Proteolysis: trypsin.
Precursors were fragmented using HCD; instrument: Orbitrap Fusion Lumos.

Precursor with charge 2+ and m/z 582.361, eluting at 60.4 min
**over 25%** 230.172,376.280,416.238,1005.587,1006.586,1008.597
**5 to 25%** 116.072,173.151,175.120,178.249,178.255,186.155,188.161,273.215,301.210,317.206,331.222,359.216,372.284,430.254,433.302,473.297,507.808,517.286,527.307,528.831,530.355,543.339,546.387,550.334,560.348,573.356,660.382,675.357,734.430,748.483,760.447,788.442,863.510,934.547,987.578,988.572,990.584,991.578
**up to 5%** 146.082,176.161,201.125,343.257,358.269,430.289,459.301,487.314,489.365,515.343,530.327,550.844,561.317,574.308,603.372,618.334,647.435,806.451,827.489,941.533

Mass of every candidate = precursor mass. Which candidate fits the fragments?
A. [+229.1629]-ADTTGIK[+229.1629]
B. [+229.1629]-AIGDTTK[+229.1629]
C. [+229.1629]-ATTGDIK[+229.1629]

A fits best. How many b and y ions does each candidate match? 12 for A, 4 for B and 6 for C.

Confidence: 99%
Peak identities: 376.280 (y(1)) | 489.365 (y(2)) | 546.387 (y(3)) | 647.435 (y(4)) | 748.483 (y(5)) | 863.510 (y(6)) | 301.210 (b(1)) | 416.238 (b(2)) | 517.286 (b(3)) | 618.334 (b(4)) | 675.357 (b(5)) | 788.442 (b(6)) | 358.269 (y(1)-H2O) | 273.215 (a(1)) | 760.447 (a(6)) | 573.356 (precursor-H2O^2) | 230.172 (cleaved tag)